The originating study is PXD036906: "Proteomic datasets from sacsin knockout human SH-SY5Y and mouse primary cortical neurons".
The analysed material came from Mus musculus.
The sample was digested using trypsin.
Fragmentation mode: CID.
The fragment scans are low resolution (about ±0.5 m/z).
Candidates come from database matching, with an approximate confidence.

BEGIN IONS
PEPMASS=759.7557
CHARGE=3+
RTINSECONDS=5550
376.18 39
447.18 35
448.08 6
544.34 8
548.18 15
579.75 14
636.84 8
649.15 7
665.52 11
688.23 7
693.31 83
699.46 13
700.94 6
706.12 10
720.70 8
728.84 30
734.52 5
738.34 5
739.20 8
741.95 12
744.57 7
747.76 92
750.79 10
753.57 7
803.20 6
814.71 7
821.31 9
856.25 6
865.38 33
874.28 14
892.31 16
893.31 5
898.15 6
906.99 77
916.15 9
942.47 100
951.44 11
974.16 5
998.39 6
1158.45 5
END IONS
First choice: (tmt)-EQTLC(cam)ILANIADGTTAK(tmt)
P(correct): 0.99
Molecular formula: C92[13C]8H171N23[15N]2O32S; Calculated monoisotopic mass: 2276.2452 Da; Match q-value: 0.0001; Species: Mus musculus; Neutral mass: 2276.245 Da
Fragment assignments: 376.18 (y1), 447.18 (y2), 448.08 (y2 M+1), 544.34 (b7²⁺), 548.18 (y3), 579.75 (b8²⁺), 636.84 (b9²⁺), 649.15 (y4), 688.23 (y5-H2O), 693.31 (b10²⁺), 728.84 (b11²⁺), 753.57 (parent-H2O³⁺), 814.71 (b13²⁺), 821.31 (y6), 856.25 (b14-H2O²⁺), 865.38 (b14²⁺), 874.28 (y7-H2O), 892.31 (y7), 893.31 (y7 M+1), 906.99 (b15-H2O²⁺), 916.15 (b15²⁺), 942.47 (b16-H2O²⁺), 1158.45 (b8)